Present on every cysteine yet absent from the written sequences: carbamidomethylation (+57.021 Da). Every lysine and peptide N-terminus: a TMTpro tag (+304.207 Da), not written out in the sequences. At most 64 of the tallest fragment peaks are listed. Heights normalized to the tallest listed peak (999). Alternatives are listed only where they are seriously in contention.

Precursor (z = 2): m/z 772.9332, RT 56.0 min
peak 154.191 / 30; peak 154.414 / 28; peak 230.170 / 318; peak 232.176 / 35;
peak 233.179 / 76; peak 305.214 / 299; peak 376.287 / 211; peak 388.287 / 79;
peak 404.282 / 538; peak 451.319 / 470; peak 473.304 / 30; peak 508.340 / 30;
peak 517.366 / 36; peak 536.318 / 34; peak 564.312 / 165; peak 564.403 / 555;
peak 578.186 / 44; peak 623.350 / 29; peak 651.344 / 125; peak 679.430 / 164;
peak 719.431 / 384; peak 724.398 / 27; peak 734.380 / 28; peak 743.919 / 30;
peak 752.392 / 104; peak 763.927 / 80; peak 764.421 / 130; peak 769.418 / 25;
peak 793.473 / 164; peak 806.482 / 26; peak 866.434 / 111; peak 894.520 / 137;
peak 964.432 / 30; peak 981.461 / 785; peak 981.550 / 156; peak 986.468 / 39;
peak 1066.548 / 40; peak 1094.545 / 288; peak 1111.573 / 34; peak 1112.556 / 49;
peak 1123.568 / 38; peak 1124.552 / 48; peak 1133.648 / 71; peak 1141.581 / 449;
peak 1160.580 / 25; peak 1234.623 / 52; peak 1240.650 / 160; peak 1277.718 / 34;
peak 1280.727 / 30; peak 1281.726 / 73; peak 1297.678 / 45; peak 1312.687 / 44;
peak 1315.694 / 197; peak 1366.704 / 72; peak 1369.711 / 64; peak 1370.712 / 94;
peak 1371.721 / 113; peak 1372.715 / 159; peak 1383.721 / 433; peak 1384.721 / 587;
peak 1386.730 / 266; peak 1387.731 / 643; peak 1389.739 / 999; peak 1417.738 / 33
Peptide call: VCSTNDLK (confident, 99%)
Chemical formula: C53[13C]14H115N13[15N]4O21S
Mass error: -0.4 ppm
Share of listed intensity explained: 49%
Cleavages seen: 7 of 7
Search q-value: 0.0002
Species: Homo sapiens
Observed mass: 1543.852 Da
Fragment matches: 451.319 (y1 +K); 564.403 (y2 +L); 679.430 (y3 +D); 793.473 (y4 +N); 894.520 (y5 +T); 981.550 (y6 +S); 1141.581 (y7 +C); 404.282 (b1 +V); 564.312 (b2 +C); 651.344 (b3 +S); 752.392 (b4 +T); 866.434 (b5 +N); 981.461 (b6 +D); 1094.545 (b7 +L); 1123.568 (y7-H2O); 1124.552 (y7-NH3); 734.380 (b4-H2O); 964.432 (b6-NH3); 376.287 (a1); 536.318 (a2); 623.350 (a3); 724.398 (a4); 1066.548 (a7); 763.927 (parent-H2O^2+); 764.421 (parent-NH3^2+); 305.214 (whole tag)

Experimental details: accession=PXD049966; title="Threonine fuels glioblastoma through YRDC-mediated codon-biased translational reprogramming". The sample was prepared from Homo sapiens. Conditions of this sample: strain: GSC456; material: glioblastoma stem cells; health: glioblastoma; fraction: 04. Proteolysis was carried out with trypsin. Instrument = Orbitrap Fusion Lumos; fragmentation = HCD.